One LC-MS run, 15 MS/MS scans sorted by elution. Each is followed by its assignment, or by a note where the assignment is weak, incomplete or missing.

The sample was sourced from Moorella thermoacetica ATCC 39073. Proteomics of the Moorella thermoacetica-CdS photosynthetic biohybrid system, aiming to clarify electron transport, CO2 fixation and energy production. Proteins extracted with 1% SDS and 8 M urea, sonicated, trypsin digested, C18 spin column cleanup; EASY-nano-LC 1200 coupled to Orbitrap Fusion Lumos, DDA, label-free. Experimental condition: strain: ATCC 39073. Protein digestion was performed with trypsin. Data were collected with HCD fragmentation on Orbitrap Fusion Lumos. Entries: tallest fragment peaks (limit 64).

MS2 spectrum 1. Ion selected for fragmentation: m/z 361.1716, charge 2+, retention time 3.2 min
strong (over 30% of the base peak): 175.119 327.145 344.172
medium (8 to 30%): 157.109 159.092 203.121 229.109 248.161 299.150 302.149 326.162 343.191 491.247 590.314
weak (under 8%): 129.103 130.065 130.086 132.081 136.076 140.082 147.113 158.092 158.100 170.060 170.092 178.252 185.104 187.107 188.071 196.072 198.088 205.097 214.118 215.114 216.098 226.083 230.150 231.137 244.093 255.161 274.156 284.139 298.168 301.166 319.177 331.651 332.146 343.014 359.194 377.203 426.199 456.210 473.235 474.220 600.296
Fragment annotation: -
Sequences that fit: not identified

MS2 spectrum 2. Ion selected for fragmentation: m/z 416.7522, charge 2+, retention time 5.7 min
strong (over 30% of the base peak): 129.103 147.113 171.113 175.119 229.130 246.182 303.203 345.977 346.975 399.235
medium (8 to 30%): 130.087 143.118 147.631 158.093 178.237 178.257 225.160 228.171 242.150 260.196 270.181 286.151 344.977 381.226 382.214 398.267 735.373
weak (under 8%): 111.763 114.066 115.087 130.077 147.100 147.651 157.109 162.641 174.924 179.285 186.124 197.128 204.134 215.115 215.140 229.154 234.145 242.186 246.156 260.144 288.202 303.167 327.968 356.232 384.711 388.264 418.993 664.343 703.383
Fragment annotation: -
Sequences that fit: unidentified

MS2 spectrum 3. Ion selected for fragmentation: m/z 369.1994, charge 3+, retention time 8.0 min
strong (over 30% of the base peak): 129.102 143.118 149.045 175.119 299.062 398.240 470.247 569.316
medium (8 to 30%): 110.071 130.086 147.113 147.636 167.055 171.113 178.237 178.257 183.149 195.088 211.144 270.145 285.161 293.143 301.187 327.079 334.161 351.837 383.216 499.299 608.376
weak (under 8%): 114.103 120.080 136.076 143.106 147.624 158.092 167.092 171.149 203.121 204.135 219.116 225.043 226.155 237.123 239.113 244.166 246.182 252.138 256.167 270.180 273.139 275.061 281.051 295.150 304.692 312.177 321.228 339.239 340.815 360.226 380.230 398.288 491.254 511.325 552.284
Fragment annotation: -
Sequences that fit: no reliable match
Seems to contain ions of: KPLPPGK, charge 2, m/z 368.74; its peaks: 147.113: y1, 204.135: y2, 226.155: b2, 301.187: y3, 339.239: b3, 398.240: y4, 511.325: y5, 608.376: y6

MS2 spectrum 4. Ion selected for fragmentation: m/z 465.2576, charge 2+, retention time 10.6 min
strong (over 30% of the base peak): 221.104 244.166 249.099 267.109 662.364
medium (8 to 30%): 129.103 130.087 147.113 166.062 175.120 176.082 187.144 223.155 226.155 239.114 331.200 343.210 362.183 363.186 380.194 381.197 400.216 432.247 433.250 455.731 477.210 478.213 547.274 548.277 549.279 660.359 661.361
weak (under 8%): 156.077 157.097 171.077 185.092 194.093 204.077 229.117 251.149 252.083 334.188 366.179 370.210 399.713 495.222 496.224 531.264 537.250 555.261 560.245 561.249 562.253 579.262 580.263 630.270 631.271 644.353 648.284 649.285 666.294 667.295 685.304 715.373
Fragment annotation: -
Sequences that fit: no reliable match
Seems to contain ions of: EHIDTSPK, charge 2, m/z 463.73; its peaks: 147.113: y1, 244.166: y2, 267.109: b2, 331.200: y3, 380.194: b3, 432.247: y4, 495.222: b4, 547.274: y5, 660.359: y6

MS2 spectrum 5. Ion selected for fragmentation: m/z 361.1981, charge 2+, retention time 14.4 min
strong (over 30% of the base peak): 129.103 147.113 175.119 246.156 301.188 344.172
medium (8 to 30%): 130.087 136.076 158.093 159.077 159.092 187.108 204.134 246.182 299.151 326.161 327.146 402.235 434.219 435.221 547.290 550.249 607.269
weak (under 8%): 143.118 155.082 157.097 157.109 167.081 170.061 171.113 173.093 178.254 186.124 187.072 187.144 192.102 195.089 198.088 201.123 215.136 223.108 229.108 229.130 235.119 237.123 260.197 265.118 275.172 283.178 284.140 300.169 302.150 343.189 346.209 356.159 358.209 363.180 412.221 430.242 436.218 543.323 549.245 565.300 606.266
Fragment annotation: 147.113: y1 +K, 204.134: y2 +G, 301.188: y3 +P, 402.235: y4 +T, 565.300: y5 +Y, 157.097: b2 +GV, 130.087: y1-17, 186.124: y2-18, 187.108: y2-17, 283.178: y3-18, 547.290: y5-18, 302.150: b3-18, 129.103: a2, 136.076: immonium Y
Sequences that fit:
  GVYTPGK	85%
  none of these	15%
Formula: C33H52N8O10
Calculated mass: 720.3806 Da
Intensity explained: 35%
Species: Moorella thermoacetica
Likely also present: LGDAGMR, charge 2, m/z 360.18; its peaks: 171.113: b2, 175.119: y1, 363.180: y3, 434.219: y4, 549.245: y5, 606.266: y6

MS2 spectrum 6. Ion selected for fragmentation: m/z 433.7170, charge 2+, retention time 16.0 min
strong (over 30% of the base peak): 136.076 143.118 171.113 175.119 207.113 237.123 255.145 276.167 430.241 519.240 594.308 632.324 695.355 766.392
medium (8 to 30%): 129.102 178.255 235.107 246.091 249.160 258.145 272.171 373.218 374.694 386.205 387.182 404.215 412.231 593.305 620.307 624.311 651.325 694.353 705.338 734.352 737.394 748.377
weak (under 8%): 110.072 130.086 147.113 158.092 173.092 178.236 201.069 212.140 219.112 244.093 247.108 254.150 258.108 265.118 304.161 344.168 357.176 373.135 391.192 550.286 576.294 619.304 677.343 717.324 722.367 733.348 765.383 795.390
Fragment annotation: 147.113: y1 +K, 404.215: y3 +QE, 519.240: y4 +D, 632.324: y5 +I, 795.390: y6 +Y, 235.107: b2 +AY, 129.102: y1-18, 130.086: y1-17, 258.145: y2-18, 386.205: y3-18, 387.182: y3-17, 207.113: a2, 357.176: internal-IDQ, 373.135: internal-DQE, 136.076: immonium Y
Sequences that fit:
  AYIDQEK	90%
Formula: C38H59N9O14
Calculated mass: 865.4181 Da
Intensity explained: 31%
Likely also present: VATYGTPR, charge 2, m/z 432.73; its peaks: 171.113: b2, 175.119: y1, 272.171: y2, 373.218: y3, 430.241: y4, 593.305: y5, 694.353: y6, 765.383: y7

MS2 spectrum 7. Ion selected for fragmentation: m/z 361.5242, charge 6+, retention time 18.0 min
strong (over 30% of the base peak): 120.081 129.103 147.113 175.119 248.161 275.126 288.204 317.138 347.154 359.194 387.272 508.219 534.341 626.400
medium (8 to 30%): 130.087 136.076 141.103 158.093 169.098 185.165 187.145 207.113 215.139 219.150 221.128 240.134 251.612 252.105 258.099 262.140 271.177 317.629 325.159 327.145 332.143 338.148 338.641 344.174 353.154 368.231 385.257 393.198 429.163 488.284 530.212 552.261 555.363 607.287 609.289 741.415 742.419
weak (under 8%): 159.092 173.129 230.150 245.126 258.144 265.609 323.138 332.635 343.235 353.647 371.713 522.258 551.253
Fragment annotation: -
Sequences that fit: no peptide assigned

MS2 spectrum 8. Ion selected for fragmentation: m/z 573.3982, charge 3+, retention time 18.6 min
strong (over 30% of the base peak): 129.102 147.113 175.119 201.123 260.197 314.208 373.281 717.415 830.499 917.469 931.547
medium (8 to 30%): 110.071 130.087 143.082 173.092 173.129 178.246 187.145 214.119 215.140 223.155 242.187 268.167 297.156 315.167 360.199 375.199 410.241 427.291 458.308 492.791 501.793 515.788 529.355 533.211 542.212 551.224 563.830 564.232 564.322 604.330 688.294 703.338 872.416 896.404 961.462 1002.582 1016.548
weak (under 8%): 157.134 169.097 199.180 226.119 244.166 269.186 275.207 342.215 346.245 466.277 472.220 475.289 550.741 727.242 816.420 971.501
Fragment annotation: -
Sequences that fit: unknown

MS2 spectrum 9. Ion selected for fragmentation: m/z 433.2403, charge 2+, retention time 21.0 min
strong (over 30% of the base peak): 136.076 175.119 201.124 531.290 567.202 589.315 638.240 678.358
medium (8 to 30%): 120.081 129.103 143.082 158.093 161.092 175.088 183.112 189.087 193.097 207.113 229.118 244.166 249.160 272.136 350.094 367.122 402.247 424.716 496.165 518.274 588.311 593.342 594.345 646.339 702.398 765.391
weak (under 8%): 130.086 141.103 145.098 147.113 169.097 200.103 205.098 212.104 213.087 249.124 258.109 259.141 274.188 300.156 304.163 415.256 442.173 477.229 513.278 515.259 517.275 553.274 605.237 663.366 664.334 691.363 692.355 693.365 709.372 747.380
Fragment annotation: -
Sequences that fit: none found

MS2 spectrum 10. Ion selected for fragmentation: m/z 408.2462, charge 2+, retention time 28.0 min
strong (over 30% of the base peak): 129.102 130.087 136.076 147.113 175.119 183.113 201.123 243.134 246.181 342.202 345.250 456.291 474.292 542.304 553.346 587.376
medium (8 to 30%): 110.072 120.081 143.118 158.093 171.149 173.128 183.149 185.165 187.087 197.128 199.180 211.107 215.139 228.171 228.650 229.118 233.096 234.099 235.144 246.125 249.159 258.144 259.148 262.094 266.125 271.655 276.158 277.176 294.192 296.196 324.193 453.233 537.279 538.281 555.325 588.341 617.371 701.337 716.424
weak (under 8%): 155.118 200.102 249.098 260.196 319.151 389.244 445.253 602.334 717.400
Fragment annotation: 147.113: y1 +K, 246.181: y2 +V, 345.250: y3 +V, 474.292: y4 +E, 587.376: y5 +I, 294.192: y5(2+), 229.118: b2 +EV, 342.202: b3 +I, 129.102: y1-18, 130.087: y1-17, 228.171: y2-18, 211.107: b2-18, 324.193: b3-18, 453.233: b4-18, 201.123: a2
Sequences that fit:
  EVIEVVK	85%
  none of these	15%
Formula: C37H66N8O12
Calculated mass: 814.4800 Da
Intensity explained: 40%

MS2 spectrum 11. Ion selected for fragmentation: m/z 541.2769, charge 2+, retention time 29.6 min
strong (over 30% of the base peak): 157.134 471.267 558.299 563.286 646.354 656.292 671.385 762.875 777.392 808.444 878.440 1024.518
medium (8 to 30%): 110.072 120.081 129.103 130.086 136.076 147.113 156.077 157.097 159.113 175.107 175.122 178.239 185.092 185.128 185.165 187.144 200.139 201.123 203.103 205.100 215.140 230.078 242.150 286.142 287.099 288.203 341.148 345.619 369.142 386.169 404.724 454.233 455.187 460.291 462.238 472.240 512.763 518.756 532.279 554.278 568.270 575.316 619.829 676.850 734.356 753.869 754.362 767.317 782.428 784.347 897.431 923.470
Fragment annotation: 147.113: y1 +K, 656.292: y6, 784.347: y7 +Q, 897.431: y8 +L, 185.128: b2 +AL, 129.103: y1-18, 130.086: y1-17, 767.317: y7-17, 157.134: a2, 532.279: precursor-18(2+), 136.076: immonium Y
Sequences that fit:
  ALLQGDSYSK	60%
  none of these	40%
Likely also present: VGDNITTDHISPAGAR, charge 3, m/z 541.94; its peaks: 157.097: b2, 386.169: b4, 471.267: y5, 558.299: y6, 671.385: y7, 808.444: y8, 923.470: y9, 1024.518: y10

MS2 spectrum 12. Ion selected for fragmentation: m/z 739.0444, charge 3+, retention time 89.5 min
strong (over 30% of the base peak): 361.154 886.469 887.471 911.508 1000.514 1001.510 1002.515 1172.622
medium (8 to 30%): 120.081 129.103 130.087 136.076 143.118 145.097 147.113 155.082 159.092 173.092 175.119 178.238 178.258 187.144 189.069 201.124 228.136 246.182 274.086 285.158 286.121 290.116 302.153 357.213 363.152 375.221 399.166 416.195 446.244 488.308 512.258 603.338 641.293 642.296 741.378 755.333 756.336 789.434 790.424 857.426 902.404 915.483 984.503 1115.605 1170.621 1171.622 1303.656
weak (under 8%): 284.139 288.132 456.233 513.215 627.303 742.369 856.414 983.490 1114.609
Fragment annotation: 147.113: y1 +K, 187.144: y3(2+) +LI, 488.308: y4 +D, 915.483: y8, 201.124: b2 +IS, 902.404: b9, 129.103: y1-18, 130.087: y1-17, 120.081: immonium F, 159.092: immonium W
Sequences that fit:
  ISGFSHGTDVWLNNAQDLIK	75%
  none of these	25%

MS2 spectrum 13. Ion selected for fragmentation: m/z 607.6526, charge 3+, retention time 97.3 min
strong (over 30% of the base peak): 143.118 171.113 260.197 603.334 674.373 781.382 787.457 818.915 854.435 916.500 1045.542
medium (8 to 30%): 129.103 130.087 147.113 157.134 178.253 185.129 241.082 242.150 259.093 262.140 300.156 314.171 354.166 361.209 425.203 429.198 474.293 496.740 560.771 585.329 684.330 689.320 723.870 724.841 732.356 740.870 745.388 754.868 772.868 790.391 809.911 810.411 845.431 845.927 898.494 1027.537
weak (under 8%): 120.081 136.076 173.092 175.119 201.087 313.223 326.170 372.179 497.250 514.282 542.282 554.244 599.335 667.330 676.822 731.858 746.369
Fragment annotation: -
Sequences that fit: unknown

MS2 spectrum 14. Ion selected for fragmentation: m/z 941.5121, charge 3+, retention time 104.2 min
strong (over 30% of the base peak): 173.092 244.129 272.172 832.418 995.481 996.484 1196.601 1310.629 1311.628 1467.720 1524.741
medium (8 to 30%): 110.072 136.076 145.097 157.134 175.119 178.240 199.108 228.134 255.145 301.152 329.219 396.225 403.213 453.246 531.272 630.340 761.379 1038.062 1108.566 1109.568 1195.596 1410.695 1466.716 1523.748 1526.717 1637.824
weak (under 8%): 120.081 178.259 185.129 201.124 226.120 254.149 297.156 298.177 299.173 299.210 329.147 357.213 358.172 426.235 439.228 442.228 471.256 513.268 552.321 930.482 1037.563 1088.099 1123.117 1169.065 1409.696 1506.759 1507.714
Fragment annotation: -
Sequences that fit: unknown
Seems to contain ions of: TAALGGVDSLYAMVQMPR, charge 2, m/z 940.47; its peaks: 173.092: b2, 175.119: y1, 244.129: b3, 272.172: y2, 357.213: b4, 403.213: y3, 471.256: b6, 531.272: y4, 630.340: y5, 761.379: y6, 832.418: y7, 995.481: y8, 1108.566: y9, 1195.596: y10, 1310.629: y11, 1409.696: y12, 1466.716: y13

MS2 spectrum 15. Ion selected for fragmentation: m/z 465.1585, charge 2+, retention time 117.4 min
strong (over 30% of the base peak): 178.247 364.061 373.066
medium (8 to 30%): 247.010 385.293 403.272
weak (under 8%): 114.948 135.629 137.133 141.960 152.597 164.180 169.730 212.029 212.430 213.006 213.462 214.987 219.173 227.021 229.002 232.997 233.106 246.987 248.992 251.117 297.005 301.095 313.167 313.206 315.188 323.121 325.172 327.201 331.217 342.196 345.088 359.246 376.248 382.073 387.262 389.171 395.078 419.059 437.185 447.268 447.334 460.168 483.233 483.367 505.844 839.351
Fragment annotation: -
Sequences that fit: unidentified